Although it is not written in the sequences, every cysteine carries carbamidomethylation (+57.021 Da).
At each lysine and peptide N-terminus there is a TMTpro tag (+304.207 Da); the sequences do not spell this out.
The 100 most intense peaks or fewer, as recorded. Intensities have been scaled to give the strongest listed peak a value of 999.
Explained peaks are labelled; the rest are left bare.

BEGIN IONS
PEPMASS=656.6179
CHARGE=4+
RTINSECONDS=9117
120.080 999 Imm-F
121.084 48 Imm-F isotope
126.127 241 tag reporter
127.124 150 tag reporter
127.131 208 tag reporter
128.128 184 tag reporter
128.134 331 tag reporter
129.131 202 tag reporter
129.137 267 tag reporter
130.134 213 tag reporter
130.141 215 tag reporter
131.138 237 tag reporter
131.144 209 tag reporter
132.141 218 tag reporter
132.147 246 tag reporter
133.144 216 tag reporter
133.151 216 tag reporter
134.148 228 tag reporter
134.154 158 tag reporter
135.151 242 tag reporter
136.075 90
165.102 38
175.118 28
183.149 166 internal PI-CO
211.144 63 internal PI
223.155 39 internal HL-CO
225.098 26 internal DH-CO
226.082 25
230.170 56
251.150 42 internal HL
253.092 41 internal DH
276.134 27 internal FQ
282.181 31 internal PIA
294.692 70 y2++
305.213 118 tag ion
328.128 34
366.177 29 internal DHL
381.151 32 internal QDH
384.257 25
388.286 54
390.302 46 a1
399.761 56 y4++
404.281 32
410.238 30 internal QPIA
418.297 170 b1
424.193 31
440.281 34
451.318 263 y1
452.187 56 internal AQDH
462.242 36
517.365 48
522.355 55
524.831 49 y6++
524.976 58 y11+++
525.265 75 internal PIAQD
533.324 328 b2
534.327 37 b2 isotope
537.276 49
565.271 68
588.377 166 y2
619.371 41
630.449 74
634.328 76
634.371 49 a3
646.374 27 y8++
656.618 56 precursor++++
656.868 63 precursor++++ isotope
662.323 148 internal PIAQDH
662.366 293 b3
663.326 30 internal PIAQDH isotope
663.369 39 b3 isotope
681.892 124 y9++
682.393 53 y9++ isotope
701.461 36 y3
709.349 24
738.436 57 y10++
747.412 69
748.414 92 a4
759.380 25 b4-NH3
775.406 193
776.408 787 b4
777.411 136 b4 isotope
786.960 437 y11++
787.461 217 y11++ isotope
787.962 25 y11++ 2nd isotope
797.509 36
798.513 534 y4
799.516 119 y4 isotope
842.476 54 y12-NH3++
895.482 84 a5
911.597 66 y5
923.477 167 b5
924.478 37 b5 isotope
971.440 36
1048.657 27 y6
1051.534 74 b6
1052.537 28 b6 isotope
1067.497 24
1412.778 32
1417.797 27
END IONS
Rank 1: LDENFQPIAQDHLPLHK (confidence 99%)
Modifications: only the fixed ones
Formula: C107[13C]14H189N27[15N]4O33
Calculated monoisotopic mass: 2622.4415 Da
Explained intensity: 89%
Cleavages seen: 15 of 16
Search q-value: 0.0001
Protein's organism: Homo sapiens
Observed mass: 2622.442 Da
Order taken from the database: Q10-D11

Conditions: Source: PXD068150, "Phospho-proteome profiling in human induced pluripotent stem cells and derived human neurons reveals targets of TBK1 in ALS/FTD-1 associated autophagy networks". The sample under study is from Homo sapiens. Sample details: method: TMTpro 18-plex, Orbitrap HCD MS2. Digested with trypsin. These are HCD spectra.